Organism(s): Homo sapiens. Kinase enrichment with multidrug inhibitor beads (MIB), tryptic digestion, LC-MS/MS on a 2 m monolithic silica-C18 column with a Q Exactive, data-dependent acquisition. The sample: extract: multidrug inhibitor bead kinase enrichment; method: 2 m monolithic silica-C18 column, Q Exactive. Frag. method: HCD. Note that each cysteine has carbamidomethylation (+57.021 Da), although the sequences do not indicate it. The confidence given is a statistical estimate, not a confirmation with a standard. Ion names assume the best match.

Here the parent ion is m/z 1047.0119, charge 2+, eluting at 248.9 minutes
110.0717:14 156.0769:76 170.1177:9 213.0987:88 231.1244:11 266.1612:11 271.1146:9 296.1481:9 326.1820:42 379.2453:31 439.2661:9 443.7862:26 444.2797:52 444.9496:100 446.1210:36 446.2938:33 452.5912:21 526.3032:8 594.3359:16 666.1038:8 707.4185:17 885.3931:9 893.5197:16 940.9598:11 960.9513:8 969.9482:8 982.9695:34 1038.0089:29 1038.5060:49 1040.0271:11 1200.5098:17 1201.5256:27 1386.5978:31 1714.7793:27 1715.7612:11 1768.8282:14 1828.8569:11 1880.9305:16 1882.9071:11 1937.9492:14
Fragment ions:
* 156.0769 = y1
* 213.0987 = y2
* 326.1820 = y3
* 439.2661 = y4
* 526.3032 = y5
* 885.3931 = y8
* 1200.5098 = y11
* 1386.5978 = y13
* 1714.7793 = y16
* 982.9695 = y18++
* 266.1612 = b2
* 379.2453 = b3
* 594.3359 = b5
* 707.4185 = b6
* 893.5197 = b8
* 1880.9305 = b17
* 940.9598 = b17++
* 1937.9492 = b18
* 960.9513 = b18-NH3++
* 1038.0089 = p-H2O++
* 1038.5060 = p-NH3++
* 110.0717 = immonium H
Possible peptides:
1. KHISQISVAEDDDESLLGH [0.99]
Precursor error: +0.9 ppm | Matched intensity: 59% | Organism: Homo sapiens | Observed mass: 2092.009 Da